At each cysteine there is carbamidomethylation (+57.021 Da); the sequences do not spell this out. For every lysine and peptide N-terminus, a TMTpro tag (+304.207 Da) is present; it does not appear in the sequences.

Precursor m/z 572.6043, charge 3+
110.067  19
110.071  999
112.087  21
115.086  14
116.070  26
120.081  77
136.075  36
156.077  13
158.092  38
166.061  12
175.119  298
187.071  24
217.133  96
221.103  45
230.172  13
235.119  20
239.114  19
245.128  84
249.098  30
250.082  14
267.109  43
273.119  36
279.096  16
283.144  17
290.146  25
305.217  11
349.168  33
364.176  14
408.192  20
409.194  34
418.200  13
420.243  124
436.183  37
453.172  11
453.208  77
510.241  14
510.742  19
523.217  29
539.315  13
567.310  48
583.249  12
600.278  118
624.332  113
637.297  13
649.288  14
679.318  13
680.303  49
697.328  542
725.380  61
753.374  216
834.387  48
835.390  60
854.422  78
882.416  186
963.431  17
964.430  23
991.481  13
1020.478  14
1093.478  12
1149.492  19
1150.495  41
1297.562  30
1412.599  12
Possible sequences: {"DFGEEHPFYDR": "confident"}
Formula: C72[13C]7H107N17[15N]2O24; Share of listed intensity explained: 89%; Protein: U3 small nucleolar RNA-associated protein 25 homolog (UTP25, Q68CQ4); Species: Homo sapiens; Precursor neutral mass: 1714.791 Da; Order not shown by the fragments: none
Ion assignments:
110.067  19 = n/a
110.071  999 = H immonium
112.087  21 = R-NH3 immonium
115.086  14 = n/a
116.070  26 = n/a
120.081  77 = F immonium
136.075  36 = Y immonium
156.077  13 = n/a
158.092  38 = y1-NH3
166.061  12 = n/a
175.119  298 = y1
187.071  24 = GE internal
217.133  96 = PF-CO internal
221.103  45 = n/a
230.172  13 = n/a
235.119  20 = HP internal
239.114  19 = EH-CO internal
245.128  84 = PF internal
249.098  30 = EH-H2O internal
250.082  14 = n/a
267.109  43 = EH internal
273.119  36 = y2-NH3
279.096  16 = YD internal
283.144  17 = n/a
290.146  25 = y2
305.217  11 = whole tag
349.168  33 = y5^2+
364.176  14 = n/a
408.192  20 = PFY internal
409.194  34 = n/a
418.200  13 = n/a
420.243  124 = b1
436.183  37 = y3-NH3
453.172  11 = GEEH internal
453.208  77 = y3
510.241  14 = b6^2+
510.742  19 = n/a
523.217  29 = PFYD internal
539.315  13 = a2
567.310  48 = b2
583.249  12 = y4-NH3
600.278  118 = y4
624.332  113 = b3
637.297  13 = n/a
649.288  14 = n/a
679.318  13 = y5-H2O
680.303  49 = y5-NH3
697.328  542 = y5
725.380  61 = a4
753.374  216 = b4
834.387  48 = y6
835.390  60 = n/a
854.422  78 = a5
882.416  186 = b5
963.431  17 = y7
964.430  23 = n/a
991.481  13 = n/a
1020.478  14 = n/a
1093.478  12 = n/a
1149.492  19 = y9
1150.495  41 = n/a
1297.562  30 = n/a
1412.599  12 = n/a

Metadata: The sample originates from Homo sapiens. Recorded for this sample: material: cells. The protease used was trypsin. Peptides were fragmented with HCD.